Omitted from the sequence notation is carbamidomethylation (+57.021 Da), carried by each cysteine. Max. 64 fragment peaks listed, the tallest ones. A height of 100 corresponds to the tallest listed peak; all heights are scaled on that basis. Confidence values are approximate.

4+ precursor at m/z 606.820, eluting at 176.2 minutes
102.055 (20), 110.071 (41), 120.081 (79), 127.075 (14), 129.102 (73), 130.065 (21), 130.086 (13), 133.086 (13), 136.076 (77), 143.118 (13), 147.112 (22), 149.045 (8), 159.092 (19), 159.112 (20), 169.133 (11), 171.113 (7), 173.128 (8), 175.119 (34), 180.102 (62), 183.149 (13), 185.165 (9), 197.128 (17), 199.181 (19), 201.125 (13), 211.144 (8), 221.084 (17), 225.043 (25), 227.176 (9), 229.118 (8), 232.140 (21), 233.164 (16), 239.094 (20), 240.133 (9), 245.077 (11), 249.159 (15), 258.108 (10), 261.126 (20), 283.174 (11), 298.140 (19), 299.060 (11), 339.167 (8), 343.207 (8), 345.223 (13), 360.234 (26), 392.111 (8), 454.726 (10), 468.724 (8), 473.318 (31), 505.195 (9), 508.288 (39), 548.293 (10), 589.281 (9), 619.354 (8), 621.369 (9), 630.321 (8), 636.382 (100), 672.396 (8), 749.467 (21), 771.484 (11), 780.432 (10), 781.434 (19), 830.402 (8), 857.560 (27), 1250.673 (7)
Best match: LM(+15.99)EDVEAEKLSWDLIYLGRK
Estimated probability: 0.90
Formula: C109H174N26O34S | Source protein: Inactive glycosyltransferase 25 family member 3 (CERCAM, Q5T4B2) | Species: Homo sapiens | Neutral mass: 2423.251 Da | Residues whose order the peaks leave open: L1-M2, E3-D4, V5-L14, G18-R19
Peaks accounted for: 102.055 -> E immonium, 129.102 -> y1-H2O, 130.086 -> y1-NH3, 136.076 -> Y immonium, 147.112 -> y1, 159.092 -> W immonium, 197.128 -> b2-CH4SO, 261.126 -> b2, 343.207 -> y3-NH3, 360.234 -> y3, 392.111 -> internal M(+15.99)ED, 473.318 -> y4, 505.195 -> b4, 619.354 -> y5-NH3, 636.382 -> y5, 749.467 -> y6

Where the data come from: Source species: Homo sapiens. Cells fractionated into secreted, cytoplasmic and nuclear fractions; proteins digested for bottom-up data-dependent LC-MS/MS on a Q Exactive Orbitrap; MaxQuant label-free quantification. The sample: material: primary fibroblasts; treatment: untreated control; extract: cytoplasmic fraction; method: LC-MS/MS data-dependent, Q Exactive, label-free. The peptides come from proteins digested with trypsin. Fragmented using HCD.